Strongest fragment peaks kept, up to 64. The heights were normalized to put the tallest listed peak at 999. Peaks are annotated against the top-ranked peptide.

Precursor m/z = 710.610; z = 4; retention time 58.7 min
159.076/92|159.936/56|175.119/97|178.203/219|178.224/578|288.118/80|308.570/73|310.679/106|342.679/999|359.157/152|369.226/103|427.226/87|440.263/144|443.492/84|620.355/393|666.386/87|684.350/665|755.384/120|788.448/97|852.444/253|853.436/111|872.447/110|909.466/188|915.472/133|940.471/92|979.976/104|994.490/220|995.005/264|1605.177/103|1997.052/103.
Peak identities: 159.076 [b2], 175.119 [y1], 288.118 [b3], 310.679 [y6-CH4SO++], 342.679 [y6++], 359.157 [b4], 369.226 [y3], 440.263 [y4], 620.355 [y6-CH4SO], 684.350 [y6], 755.384 [y7], 852.444 [y8], 909.466 [y9], 915.472 [b17++], 994.490 [b19++]
Sequences that fit:
1) SAEAFGK(gg)IVAERPGTNSTGPAPM(ox)APPR	90%
Calculated mass: 2838.4083 Da | Bonds covered: 11 of 26 | Taxon: Homo sapiens

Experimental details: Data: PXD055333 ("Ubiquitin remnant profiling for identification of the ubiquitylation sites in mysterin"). Sample origin: Homo sapiens. Conditions of this sample: strain: HEK293T; material: cells; genotype: mysterin RING finger mutant (H4014N) overexpression; extract: K-ε-GG ubiquitin remnant peptide enrichment. Enzyme used for proteolysis: trypsin. The instrument in this experiment was Orbitrap Fusion Lumos; ions were fragmented by HCD.